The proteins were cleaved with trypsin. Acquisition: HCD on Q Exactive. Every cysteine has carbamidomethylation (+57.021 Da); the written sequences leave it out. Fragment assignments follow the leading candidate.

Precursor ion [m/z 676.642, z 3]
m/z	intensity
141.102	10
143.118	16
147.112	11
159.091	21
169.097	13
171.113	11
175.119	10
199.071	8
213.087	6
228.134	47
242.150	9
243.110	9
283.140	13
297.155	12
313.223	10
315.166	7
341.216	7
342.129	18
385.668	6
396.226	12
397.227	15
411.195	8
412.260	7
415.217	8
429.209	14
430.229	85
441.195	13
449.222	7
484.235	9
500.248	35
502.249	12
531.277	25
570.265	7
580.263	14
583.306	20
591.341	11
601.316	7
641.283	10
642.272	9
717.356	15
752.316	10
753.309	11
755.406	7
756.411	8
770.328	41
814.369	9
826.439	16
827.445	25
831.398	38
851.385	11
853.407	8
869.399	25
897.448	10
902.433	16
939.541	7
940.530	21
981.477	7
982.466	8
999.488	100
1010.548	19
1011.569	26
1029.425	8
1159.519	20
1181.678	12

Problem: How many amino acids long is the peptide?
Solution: Its length is 18 residues.

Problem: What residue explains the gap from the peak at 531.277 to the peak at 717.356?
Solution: The separation is 186.079, consistent with tryptophan (W) at residue mass 186.079.

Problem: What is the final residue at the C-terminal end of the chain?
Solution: That is lysine (K).

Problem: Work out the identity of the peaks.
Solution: [(147.112, "y1+"), (430.229, "y4+"), (531.277, "y5+"), (717.356, "y6+"), (831.398, "y7+"), (902.433, "y8+"), (999.488, "y9+"), (500.248, "y9++"), (1159.519, "y10+"), (580.263, "y10++"), (228.134, "b2+"), (315.166, "b3+"), (429.209, "b4+"), (641.283, "b6+"), (770.328, "b7+"), (869.399, "b8+"), (1029.425, "b9+"), (814.369, "y7-NH3+"), (981.477, "y9-H2O+"), (982.466, "y9-NH3+"), (297.155, "b3-H2O+"), (411.195, "b4-H2O+"), (752.316, "b7-H2O+"), (753.309, "b7-NH3+"), (851.385, "b8-H2O+"), (141.102, "internal PA-CO"), (169.097, "internal PA"), (213.087, "internal PD"), (283.140, "internal PAN"), (342.129, "internal PDE"), (441.195, "internal PDEV"), (570.265, "internal PANWT"), (159.091, "immonium W")]

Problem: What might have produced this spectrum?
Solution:
1. VQSNPDEVCPANWTPGEK, probability 0.99

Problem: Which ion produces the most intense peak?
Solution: m/z 999.488 is identified as y9+, representing the last 9 residues (PANWTPGEK), charge 1+.